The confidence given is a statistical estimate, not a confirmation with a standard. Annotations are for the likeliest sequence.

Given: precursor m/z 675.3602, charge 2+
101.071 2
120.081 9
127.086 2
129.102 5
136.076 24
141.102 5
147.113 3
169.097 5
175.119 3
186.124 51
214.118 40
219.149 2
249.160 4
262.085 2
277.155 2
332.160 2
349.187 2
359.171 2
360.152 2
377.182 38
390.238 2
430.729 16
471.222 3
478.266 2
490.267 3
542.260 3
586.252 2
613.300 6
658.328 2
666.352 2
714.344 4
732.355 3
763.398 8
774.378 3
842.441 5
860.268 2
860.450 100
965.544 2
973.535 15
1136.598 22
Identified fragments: 147.113 = y1, 390.238 = y4, 666.352 = y6, 763.398 = y7, 860.450 = y8, 430.729 = y8(2+), 973.535 = y9, 1136.598 = y10, 214.118 = b2, 377.182 = b3, 490.267 = b4, 129.102 = y1-H2O, 842.441 = y8-H2O, 478.266 = y9-H2O(2+), 359.171 = b3-H2O, 360.152 = b3-NH3, 186.124 = a2, 349.187 = a3, 249.160 = internal YL-CO, 277.155 = internal YL, 471.222 = internal PPFE, 542.260 = internal PPFEA, 613.300 = internal PPFEAA, 120.081 = immonium F, 136.076 = immonium Y
Peptide call: NVYLPPFEAATK [99%]
Molecular formula: C64H96N14O18 | Monoisotopic mass: 1348.7027 Da | Error: +2.3 ppm | Explained intensity: 90% | Cleavages seen: 7 of 11 | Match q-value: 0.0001 | Precursor neutral mass: 1348.706 Da

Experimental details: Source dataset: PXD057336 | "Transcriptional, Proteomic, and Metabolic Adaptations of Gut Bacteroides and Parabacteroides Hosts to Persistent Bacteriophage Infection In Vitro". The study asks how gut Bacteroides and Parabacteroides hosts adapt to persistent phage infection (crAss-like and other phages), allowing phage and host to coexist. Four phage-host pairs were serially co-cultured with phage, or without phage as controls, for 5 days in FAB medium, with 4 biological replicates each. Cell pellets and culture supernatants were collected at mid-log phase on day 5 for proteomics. Digest: trypsin. The peptide ions were fragmented by HCD; the mass spectrometer was Orbitrap Exploris 480.